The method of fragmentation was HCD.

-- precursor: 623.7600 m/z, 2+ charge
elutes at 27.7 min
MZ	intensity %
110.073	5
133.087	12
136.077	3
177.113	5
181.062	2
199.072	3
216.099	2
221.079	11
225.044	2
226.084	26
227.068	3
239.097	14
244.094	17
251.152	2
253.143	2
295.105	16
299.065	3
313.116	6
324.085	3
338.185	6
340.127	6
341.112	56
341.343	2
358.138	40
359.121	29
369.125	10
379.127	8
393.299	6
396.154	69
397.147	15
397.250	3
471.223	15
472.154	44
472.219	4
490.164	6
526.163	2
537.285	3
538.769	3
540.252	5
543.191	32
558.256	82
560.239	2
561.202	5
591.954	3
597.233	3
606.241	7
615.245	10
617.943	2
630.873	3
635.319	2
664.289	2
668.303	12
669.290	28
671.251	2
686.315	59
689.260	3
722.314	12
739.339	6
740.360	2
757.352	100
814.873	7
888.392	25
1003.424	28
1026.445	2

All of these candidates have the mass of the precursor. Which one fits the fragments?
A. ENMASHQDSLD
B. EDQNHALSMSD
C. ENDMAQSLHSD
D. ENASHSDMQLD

The answer is C. The matched b and y ions number 2 for A, 2 for B, 14 for C and 2 for D.

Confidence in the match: 0.99
Peak identities:
m/z 110.073: immonium H
m/z 216.099: a2
m/z 221.079: y2
m/z 226.084: b2-H2O
m/z 227.068: b2-NH3
m/z 244.094: b2
m/z 251.152: int LH
m/z 338.185: int SLH
m/z 340.127: y3-H2O
m/z 341.112: b3-H2O
m/z 358.138: y3
m/z 359.121: b3
m/z 471.223: y4
m/z 472.154: b4-H2O
m/z 490.164: b4
m/z 543.191: b5-H2O
m/z 558.256: y5
m/z 561.202: b5
m/z 615.245: precursor-NH3++
m/z 668.303: y6-H2O
m/z 669.290: y6-NH3
m/z 671.251: b6-H2O
m/z 686.315: y6
m/z 689.260: b6
m/z 739.339: y7-H2O
m/z 757.352: y7
m/z 888.392: y8
m/z 1003.424: y9
m/z 1026.445: b9